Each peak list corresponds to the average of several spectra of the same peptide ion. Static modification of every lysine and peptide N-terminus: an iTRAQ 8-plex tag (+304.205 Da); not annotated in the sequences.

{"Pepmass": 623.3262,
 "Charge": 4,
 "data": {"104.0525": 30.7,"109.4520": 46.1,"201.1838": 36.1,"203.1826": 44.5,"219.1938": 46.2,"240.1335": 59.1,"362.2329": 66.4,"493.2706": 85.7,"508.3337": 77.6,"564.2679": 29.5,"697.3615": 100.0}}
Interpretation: GMFGMTTDPAAVQELEGK (uncertain, 60%)
Peak labels: immonium M 104.0525, internal PAA 240.1335, b1 362.2329, b2 493.2706, y2 508.3337, b4 697.3615

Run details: Sample origin: Arabidopsis thaliana. The data were collected using HCD fragmentation.